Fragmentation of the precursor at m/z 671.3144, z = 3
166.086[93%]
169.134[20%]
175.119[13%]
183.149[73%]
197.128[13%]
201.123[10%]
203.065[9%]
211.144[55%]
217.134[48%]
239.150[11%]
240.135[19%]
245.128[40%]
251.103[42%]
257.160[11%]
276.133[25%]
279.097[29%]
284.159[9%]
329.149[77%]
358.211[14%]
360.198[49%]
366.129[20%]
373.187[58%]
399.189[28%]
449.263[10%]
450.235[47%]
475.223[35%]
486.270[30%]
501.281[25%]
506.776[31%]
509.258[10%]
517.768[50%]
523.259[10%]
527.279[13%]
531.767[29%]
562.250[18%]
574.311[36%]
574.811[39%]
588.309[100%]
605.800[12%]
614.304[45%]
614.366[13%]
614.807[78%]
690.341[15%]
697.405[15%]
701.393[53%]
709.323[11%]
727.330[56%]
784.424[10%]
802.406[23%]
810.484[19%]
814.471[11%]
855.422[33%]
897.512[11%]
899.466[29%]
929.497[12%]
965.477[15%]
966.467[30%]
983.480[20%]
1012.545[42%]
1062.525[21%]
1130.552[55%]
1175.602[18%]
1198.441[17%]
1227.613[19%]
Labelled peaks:
m/z 175.119: y1 +R
m/z 360.198: y3 +GQ
m/z 475.223: y4 +D
m/z 588.309: y5 +L
m/z 701.393: y6 +I
m/z 814.471: y7 +L
m/z 929.497: y8 +D
m/z 279.097: b2 +YD
m/z 1012.545: y9-CH4SO
m/z 251.103: a2
Candidate: YDGTVEVDGM[Oxidation]DLILDGQR
Confidence: good
Calculated mass: 2010.9204 Da | Precursor error: +0.5 ppm | Bond coverage: 8 of 17 | From protein: Glyceraldehyde-3-phosphate dehydrogenase (GAP, D7FSU9) | Protein positions: 97-114 | Protein's organism: Ectocarpus siliculosus

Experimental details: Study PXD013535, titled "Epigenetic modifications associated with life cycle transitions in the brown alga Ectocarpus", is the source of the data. Organism of origin: Ectocarpus siliculosus. The study surveys histone post-translational modifications in the brown alga Ectocarpus by mass spectrometry of gel-purified histones. It combines this census with ChIP-seq and RNA-seq of sporophyte and gametophyte generations to relate histone marks to generation-biased gene expression. The deposited runs are identification runs. The sample: strain: Ec32; material: histones from isolated nuclei; extract: acid-extracted histones, SDS-PAGE gel band, protease digest. Protein cleavage by trypsin. The measurements used Q Exactive HF-X as the mass spectrometer and HCD for fragmentation.